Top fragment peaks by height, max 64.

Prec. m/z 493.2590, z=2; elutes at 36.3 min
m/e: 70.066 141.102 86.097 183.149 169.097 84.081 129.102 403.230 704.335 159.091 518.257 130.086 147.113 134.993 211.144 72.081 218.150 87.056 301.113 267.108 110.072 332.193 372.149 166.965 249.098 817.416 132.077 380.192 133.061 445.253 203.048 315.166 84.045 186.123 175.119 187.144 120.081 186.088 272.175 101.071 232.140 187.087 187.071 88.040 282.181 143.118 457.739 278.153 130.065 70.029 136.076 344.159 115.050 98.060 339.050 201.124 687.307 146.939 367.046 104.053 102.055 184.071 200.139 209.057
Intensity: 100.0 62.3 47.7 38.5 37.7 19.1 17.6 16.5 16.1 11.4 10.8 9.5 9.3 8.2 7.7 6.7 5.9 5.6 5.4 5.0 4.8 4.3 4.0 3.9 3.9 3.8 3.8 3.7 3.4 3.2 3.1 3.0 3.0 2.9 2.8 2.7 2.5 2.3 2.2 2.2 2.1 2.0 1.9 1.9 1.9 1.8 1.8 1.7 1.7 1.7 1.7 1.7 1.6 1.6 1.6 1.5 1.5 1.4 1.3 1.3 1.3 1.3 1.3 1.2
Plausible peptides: {"APLWDANAK": "99%"}
Protein: Gluconate kinase (gntK, A0A0B6AIY6)
Location: 357-365
Taxon: Priestia megaterium
Measured neutral mass: 984.503 Da
Order not shown by the fragments: none
Matched peaks: 70.066 imm(P) | 84.081 imm(K-NH3) | 86.097 imm(L/I) | 87.056 imm(N) | 88.040 imm(D) | 129.102 y1-H2O | 130.086 y1-NH3 | 141.102 a2 | 147.113 y1 | 159.091 imm(W) | 169.097 b2 | 183.149 int(PL-CO) | 186.088 int(AN) | 187.071 int(DA) | 200.139 y2-H2O | 201.124 y2-NH3 | 211.144 int(PL) | 218.150 y2 | 282.181 b3 | 301.113 int(DAN) | 315.166 y3-NH3 | 332.193 y3 | 344.159 y6-NH3(2+) | 372.149 int(DANA) | 403.230 y4 | 457.739 y8(2+) | 518.257 y5 | 687.307 y6-NH3 | 704.335 y6 | 817.416 y7

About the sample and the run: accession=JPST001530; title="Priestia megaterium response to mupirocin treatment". Sampled organism(s): Priestia megaterium NBRC 15308 = ATCC 14581. Sample conditions: strain: NBRC 15308 (ATCC 14581). Proteolysis was carried out with trypsin. Note that the instrument was Q Exactive.